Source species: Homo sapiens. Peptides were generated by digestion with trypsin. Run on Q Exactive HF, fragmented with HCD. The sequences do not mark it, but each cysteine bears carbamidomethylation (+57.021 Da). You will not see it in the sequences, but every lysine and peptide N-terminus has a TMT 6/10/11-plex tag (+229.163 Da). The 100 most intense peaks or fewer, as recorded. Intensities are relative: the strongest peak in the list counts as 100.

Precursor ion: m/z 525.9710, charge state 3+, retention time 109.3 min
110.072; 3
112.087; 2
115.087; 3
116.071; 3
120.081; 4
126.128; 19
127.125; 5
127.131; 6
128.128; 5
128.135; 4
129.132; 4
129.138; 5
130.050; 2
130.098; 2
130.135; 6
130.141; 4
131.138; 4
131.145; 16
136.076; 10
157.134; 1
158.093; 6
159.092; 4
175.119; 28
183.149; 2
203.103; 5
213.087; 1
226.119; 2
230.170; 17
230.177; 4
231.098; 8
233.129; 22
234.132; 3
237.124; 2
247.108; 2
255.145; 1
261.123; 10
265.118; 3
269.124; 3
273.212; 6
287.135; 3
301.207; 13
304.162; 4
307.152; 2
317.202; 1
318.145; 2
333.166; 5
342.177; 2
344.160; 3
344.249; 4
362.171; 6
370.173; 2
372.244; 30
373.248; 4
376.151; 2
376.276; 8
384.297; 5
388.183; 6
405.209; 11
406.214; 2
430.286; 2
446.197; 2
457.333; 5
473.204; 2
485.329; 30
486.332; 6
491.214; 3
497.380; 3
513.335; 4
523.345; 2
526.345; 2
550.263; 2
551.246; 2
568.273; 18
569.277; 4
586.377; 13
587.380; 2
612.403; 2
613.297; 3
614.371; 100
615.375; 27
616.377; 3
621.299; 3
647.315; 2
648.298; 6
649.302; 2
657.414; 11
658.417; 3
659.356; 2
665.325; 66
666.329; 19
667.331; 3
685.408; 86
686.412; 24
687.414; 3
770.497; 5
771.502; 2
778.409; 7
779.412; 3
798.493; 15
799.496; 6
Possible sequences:
- AALEALLPYTER | 0.99
Modified residues: only the fixed ones; Calculated monoisotopic mass: 1574.8871 Da; Error: +2.6 ppm; From protein: Transducin beta-like protein 3 (TBL3, Q12788); Organism: Homo sapiens; Precursor neutral mass: 1574.891 Da; Order taken from the database: none
Annotation: 112.087 imm. R-NH3, 126.128 reporter, 127.125 reporter, 127.131 reporter, 128.128 reporter, 128.135 reporter, 129.132 reporter, 129.138 reporter, 130.135 reporter, 130.141 reporter, 131.138 reporter, 131.145 reporter, 136.076 imm. Y, 158.093 y1-NH3, 175.119 y1, 203.103 internal TE-CO, 213.087 internal TE-H2O, 230.170 whole tag, 231.098 internal TE, 233.129 internal PY-CO, 234.132 internal PY-CO M+1, 237.124 internal YT-CO, 247.108 internal YT-H2O, 261.123 internal PY, 265.118 internal YT, 273.212 a1, 287.135 y2-NH3, 301.207 b1, 304.162 y2, 333.166 y5^2, 344.160 internal PYT-H2O, 344.249 a2, 362.171 internal PYT, 372.244 b2, 373.248 b2 M+1, 388.183 y3-NH3, 405.209 y3, 406.214 y3 M+1, 457.333 a3, 485.329 b3, 486.332 b3 M+1, 491.214 internal PYTE, 550.263 y4-H2O, 551.246 y4-NH3, 568.273 y4, 569.277 y4 M+1, 586.377 a4, 587.380 a4 M+1, 614.371 b4, 615.375 b4 M+1, 616.377 b4 M+2, 647.315 y5-H2O, 648.298 y5-NH3, 649.302 y5-NH3 M+1, 657.414 a5, 658.417 a5 M+1, 665.325 y5, 666.329 y5 M+1, 667.331 y5 M+2, 685.408 b5, 686.412 b5 M+1, 687.414 b5 M+2, 770.497 a6, 771.502 a6 M+1, 778.409 y6, 779.412 y6 M+1, 798.493 b6, 799.496 b6 M+1